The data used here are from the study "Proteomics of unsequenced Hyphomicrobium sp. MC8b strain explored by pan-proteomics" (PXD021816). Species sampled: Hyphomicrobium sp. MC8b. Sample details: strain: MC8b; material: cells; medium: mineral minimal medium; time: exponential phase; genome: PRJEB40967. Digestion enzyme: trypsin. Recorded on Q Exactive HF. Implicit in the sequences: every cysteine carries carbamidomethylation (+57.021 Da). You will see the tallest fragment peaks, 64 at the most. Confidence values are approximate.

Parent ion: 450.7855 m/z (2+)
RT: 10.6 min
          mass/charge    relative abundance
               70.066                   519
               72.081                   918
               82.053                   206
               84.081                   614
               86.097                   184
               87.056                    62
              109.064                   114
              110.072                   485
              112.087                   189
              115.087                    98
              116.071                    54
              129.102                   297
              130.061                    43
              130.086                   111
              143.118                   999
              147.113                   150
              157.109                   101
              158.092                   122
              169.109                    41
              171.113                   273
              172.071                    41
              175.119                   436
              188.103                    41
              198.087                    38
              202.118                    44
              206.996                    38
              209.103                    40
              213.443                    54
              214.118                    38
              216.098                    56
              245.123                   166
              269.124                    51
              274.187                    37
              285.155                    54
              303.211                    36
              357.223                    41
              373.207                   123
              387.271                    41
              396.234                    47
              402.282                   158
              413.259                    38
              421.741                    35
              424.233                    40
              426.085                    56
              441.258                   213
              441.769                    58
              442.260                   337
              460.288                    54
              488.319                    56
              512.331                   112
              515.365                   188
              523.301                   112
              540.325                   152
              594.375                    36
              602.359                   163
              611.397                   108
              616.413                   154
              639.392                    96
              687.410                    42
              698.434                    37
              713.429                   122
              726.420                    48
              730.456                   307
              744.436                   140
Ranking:
1) AVNTIVRK	almost certain, 99%
Modified residues: none | Molecular formula: C39H73N13O11 | Calculated monoisotopic mass: 899.5553 Da | Precursor error: +1.3 ppm | Intensity explained: 49% | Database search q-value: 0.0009 | Protein match: Large ribosomal subunit protein uL23 (rplW, N0B7F8) | Protein positions: 56-63 | Precursor neutral mass: 899.556 Da
Matched peaks:
ion	m/z
immonium V	72.081
immonium K-NH3	84.081
immonium L/I	86.097
immonium N	87.056
immonium R-NH3	112.087
y1-H2O	129.102
y1-NH3	130.086
a2	143.118
y1	147.113
b2	171.113
b3	285.155
y2	303.211
y3	402.282
y4	515.365
y5	616.413
y6-NH3	713.429
y6	730.456
Another precursor seems to contribute: RGNIVVSR, charge 2, m/z 450.77; its peaks: y1 175.119, b4 441.258, y4 460.288, b5 540.325, b6 639.392, y6 687.410, b7 726.420, y7 744.436